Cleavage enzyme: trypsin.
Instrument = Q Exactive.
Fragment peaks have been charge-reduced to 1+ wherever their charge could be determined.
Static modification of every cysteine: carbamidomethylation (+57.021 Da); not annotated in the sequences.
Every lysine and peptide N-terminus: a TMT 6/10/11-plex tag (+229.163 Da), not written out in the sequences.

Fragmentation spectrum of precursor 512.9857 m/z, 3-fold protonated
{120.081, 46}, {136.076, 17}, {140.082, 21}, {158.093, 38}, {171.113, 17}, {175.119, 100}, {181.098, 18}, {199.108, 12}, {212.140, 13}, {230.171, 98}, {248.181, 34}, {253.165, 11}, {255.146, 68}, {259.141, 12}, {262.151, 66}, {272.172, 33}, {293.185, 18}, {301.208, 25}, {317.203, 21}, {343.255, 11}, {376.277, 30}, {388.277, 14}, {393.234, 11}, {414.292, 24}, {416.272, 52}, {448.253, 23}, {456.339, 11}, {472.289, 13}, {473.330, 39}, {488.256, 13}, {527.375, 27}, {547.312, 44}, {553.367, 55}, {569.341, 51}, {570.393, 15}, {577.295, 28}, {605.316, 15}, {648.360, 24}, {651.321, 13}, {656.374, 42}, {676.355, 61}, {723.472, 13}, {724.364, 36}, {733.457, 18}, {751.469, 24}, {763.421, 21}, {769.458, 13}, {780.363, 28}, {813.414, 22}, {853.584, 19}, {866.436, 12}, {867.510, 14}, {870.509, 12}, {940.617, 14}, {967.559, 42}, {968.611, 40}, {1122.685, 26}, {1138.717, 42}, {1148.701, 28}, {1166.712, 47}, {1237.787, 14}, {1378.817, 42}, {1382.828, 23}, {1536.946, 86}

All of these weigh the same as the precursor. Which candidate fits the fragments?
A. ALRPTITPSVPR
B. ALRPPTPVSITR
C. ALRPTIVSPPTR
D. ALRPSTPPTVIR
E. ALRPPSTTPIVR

A
In terms of matched b and y ions, the counts are 10 for A, 7 for B, 8 for C, 7 for D and 7 for E.

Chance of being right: 99%
Matched peaks: {"y1": 175.119, "y2": 272.172, "y6": 656.374, "y7": 769.458, "y8": 870.509, "y9": 967.559, "b1": 301.208, "b2": 414.292, "b3": 570.393, "b9": 1166.712, "y1-NH3": 158.093, "y2-NH3": 255.146, "b3-NH3": 553.367, "b5-NH3": 751.469, "b9-H2O": 1148.701, "a9": 1138.717, "p": 1536.946, "tag ion": 230.171}